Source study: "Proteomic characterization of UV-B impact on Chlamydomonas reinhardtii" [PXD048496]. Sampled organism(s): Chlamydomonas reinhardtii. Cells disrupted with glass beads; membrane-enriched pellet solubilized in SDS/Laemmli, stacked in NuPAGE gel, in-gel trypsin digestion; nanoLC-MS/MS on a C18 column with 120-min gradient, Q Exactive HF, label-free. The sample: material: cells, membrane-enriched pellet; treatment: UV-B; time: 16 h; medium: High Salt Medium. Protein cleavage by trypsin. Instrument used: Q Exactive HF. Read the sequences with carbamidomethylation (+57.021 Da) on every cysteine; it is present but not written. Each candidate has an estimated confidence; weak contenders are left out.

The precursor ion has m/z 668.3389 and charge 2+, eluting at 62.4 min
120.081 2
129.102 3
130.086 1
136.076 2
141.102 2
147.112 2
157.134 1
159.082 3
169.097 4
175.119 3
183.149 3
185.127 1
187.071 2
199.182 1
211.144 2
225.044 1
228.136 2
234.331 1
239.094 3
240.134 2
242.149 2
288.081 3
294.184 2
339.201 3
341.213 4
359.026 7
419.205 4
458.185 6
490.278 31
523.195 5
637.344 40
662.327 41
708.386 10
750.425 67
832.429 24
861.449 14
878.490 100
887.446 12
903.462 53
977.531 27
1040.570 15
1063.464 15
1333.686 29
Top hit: ADGDVQLFPAFR
Est. probability: 99%
Modifications: none; Precursor mass error: +1.0 ppm; Backbone bonds with an ion: 6 of 11; Protein: MI domain-containing protein (CHLRE_12g529950v5, A0A2K3D4R1); Position in protein: 371-382; Species: Chlamydomonas reinhardtii
Marked peaks:
  175.119 y1+
  490.278 y4+
  637.344 y5+
  750.425 y6+
  878.490 y7+
  187.071 b2+
  458.185 b5+
  861.449 y7-NH3+
  141.102 internal PA-CO
  169.097 internal PA
  228.136 internal VQ
  242.149 internal QL
  288.081 internal DGD
  120.081 immonium F